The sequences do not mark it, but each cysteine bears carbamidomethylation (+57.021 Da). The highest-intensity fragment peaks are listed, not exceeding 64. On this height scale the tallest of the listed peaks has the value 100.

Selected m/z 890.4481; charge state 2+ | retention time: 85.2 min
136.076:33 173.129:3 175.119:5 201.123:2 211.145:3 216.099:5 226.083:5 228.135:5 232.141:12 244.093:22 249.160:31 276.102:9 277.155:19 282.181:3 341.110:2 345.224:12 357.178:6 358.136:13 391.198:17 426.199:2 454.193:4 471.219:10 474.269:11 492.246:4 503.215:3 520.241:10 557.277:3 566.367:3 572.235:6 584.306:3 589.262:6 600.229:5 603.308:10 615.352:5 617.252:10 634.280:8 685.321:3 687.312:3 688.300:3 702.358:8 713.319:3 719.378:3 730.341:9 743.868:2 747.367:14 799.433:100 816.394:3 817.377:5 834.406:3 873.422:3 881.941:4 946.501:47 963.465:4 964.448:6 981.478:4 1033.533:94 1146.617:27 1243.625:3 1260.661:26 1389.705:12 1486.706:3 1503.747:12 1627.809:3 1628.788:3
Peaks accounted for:
mz,ion
175.119,y1+ +R
232.141,y2+ +G
345.224,y3+ +L
474.269,y4+ +E
603.308,y5+ +E
799.433,y7+ +PV
946.501,y8+ +F
1033.533,y9+ +S
1146.617,y10+ +L
1260.661,y11+ +N
1389.705,y12+ +E
1503.747,y13+ +N
277.155,b2+ +YL
391.198,b3+ +N
520.241,b4+ +E
634.280,b5+ +N
747.367,b6+ +L
834.406,b7+ +S
981.478,b8+ +F
1243.625,y11-NH3+
743.868,y13-NH3++
503.215,b4-NH3+
617.252,b5-NH3+
730.341,b6-NH3+
816.394,b7-H2O+
817.377,b7-NH3+
963.465,b8-H2O+
964.448,b8-NH3+
249.160,a2+
492.246,a4+
719.378,a6+
881.941,parent-NH3++
173.129,int LS-CO
201.123,int LS
216.099,int NE-CO
226.083,int NE-H2O
228.135,int LN
244.093,int NE
357.178,int LNE
358.136,int NEN
471.219,int LNEN
136.076,Y immonium
What it could be: {"YLNENLSFPVEELGR": "99%"}
PTMs: none
Theoretical neutral mass: 1778.8839 Da
Mass error: -1.3 ppm
Source protein: T-complex protein 1 subunit alpha (WBGene00204270, A0A2A6CXQ8)
Neutral mass: 1778.882 Da
Residues the ladder does not order: Y1-L2, P9-V10

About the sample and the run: The study's record names Caenorhabditis briggsae and Pristionchus pacificus. Conditions of this sample: material: whole animals (gravid adults); genotype: wild type; treatment: IgG control (rabbit IgG); time: adult; extract: immunoprecipitation. The proteins were cleaved with trypsin. Instrument used: Q Exactive Plus. Fragmentation used: HCD.